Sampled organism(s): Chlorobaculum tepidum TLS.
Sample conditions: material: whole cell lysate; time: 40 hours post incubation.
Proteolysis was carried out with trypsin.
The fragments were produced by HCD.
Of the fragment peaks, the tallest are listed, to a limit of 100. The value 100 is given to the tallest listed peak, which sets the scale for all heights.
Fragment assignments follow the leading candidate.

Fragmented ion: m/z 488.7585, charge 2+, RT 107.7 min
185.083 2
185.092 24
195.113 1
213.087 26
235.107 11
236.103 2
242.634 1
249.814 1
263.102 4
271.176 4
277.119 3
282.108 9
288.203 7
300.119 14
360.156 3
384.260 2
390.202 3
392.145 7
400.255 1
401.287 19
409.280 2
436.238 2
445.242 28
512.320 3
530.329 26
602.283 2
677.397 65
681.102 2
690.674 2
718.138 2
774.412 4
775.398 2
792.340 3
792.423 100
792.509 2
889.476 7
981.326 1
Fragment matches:
- 185.092: b(2)
- 213.087: internal PD
- 235.107: internal DF-CO
- 263.102: internal DF
- 271.176: y(2)-NH3
- 277.119: internal FE
- 282.108: b(3)-H2O
- 288.203: y(2)
- 300.119: b(3)
- 360.156: internal PDF
- 384.260: y(3)-NH3
- 390.202: internal FEL
- 392.145: internal DFE
- 401.287: y(3)
- 436.238: y(7)-H2O 2+
- 445.242: y(7) 2+
- 512.320: y(4)-H2O
- 530.329: y(4)
- 602.283: internal PDFEL
- 677.397: y(5)
- 774.412: y(6)-H2O
- 775.398: y(6)-NH3
- 792.423: y(6)
- 889.476: y(7)
Proposed peptides:
#1 SPDFELIR	0.99
Elemental formula: C44H69N11O14
Calculated monoisotopic mass: 975.5025 Da
Intensity explained: 94%
Bonds covered: 6 of 7
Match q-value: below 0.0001